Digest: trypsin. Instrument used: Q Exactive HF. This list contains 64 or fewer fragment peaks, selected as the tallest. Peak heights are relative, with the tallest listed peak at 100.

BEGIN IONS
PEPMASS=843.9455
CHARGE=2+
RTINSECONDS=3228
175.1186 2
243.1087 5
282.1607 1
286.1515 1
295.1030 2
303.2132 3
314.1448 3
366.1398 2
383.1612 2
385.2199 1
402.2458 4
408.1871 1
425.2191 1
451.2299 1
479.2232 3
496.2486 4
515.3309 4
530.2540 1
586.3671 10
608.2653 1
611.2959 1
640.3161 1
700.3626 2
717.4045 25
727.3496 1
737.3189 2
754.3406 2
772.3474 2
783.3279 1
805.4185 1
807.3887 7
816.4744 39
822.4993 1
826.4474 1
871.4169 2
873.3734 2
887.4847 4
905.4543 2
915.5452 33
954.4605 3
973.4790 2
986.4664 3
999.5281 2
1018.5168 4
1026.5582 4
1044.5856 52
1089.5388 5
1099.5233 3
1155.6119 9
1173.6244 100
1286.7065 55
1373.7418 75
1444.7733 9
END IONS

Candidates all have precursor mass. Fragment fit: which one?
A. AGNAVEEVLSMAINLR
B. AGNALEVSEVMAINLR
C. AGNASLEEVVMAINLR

Best fit: C

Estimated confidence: 99%
Assignments: 175.1186 y1, 402.2458 y3, 515.3309 y4, 586.3671 y5, 717.4045 y6, 816.4744 y7, 915.5452 y8, 1044.5856 y9, 1173.6244 y10, 1286.7065 y11, 1373.7418 y12, 1444.7733 y13, 243.1087 b3, 314.1448 b4, 772.3474 b8, 871.4169 b9, 385.2199 y3-NH3, 1155.6119 y10-H2O, 383.1612 b5-H2O, 496.2486 b6-H2O, 754.3406 b8-H2O, 286.1515 a4